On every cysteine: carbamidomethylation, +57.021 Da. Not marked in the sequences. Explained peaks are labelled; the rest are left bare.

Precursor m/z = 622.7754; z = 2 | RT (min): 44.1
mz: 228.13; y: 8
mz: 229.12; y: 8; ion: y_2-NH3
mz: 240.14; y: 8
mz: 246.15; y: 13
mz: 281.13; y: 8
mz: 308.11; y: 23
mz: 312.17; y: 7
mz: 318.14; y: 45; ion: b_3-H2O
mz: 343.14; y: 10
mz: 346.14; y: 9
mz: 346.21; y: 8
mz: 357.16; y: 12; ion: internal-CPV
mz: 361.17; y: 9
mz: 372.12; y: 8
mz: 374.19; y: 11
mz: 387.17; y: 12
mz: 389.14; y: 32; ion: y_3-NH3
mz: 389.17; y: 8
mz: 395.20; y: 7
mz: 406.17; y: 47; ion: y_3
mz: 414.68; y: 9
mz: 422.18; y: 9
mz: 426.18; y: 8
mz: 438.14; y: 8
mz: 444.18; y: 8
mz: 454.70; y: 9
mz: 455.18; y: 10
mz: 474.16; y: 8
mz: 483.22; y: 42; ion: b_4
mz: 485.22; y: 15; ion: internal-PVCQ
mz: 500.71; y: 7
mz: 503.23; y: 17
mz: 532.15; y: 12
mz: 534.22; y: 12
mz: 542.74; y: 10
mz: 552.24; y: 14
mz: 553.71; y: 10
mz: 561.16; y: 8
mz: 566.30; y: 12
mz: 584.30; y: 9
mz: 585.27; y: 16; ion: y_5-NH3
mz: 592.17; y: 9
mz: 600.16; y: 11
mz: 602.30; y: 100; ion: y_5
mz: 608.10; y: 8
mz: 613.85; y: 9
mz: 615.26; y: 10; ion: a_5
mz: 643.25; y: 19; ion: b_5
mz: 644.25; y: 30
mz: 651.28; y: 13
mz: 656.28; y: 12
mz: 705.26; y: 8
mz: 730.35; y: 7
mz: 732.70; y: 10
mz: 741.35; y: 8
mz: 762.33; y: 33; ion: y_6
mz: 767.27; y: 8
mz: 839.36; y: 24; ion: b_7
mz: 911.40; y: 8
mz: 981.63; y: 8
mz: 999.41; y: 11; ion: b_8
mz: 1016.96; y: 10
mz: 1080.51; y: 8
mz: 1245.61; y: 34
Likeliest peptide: STFFCPVCQV
Match confidence: 90%
Calculated monoisotopic mass: 1243.5366 Da | Share of listed intensity explained: 44% | Backbone bonds with an ion: 4 of 9 | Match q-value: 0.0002 | Taxon: Caulobacter vibrioides | Measured neutral mass: 1243.536 Da | Order not fixed by the main ion series: S1-F4, P6-V7, Q9-V10

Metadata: Source organism: Caulobacter vibrioides NA1000. Conditions of this sample: strain: NA1000; medium: PYE. Protein cleavage by trypsin. Data acquired on timsTOF Pro.